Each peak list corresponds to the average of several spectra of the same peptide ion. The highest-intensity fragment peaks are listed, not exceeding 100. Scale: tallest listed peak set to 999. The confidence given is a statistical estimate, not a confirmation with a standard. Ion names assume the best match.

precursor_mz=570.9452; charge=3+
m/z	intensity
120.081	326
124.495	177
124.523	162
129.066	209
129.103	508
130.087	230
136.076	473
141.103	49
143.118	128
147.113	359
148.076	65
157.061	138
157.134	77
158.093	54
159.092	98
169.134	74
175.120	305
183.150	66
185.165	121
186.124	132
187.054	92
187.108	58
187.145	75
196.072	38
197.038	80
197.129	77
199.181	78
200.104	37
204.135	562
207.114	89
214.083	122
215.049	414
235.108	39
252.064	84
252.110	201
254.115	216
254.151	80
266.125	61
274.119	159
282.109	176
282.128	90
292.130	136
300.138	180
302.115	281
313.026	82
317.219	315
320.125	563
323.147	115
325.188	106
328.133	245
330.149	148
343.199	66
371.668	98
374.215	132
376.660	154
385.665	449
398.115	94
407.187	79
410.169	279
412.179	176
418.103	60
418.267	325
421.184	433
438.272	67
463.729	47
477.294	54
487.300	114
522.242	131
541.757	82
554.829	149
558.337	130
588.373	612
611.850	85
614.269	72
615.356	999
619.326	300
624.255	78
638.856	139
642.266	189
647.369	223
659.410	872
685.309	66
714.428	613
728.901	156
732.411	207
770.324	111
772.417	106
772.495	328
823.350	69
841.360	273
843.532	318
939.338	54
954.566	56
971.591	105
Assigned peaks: 147.113 y1 +K; 204.135 y2 +G; 317.219 y3 +L; 418.267 y4 +T; 588.373 y6 +GL; 659.410 y7 +A; 772.495 y8 +L; 843.532 y9 +A; 971.591 y10 +Q; 554.829 y11(2+) +H; 611.850 y12(2+) +N; 647.369 y13(2+) +A; 728.901 y14(2+) +Y; 772.417 y15(2+) +S; 418.103 b3 +S[Phospho]SY; 939.338 b8; 129.103 y1-H2O; 130.087 y1-NH3; 186.124 y2-H2O; 187.108 y2-NH3; 954.566 y10-NH3; 477.294 y10-H2O(2+); 638.856 y13-NH3(2+); 157.061 b2-H3PO4; 320.125 b3-H3PO4; 642.266 b6-H3PO4; 770.324 b7-H3PO4; 385.665 b7-H3PO4(2+); 841.360 b8-H3PO4; 421.184 b8-H3PO4(2+); 541.757 b11-H3PO4(2+); 129.066 AG internal; 200.104 QA internal; 207.114 YA-CO internal; 235.108 YA internal; 252.110 NH internal; 266.125 HQ internal; 323.147 ANH internal; 343.199 AGLT internal; 136.076 immonium Y
Possible sequences:
1. S[Phospho]SYANHQALAGLTLGK - 0.65
2. SS[Phospho]YANHQALAGLTLGK - 0.35
Protein match: NADPH-dependent 7-cyano-7-deazaguanine reductase (queF, Q46920); Location: 2-17; Protein's organism: Escherichia coli

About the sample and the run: Organism: Escherichia coli. For these spectra the fragmentation method was HCD.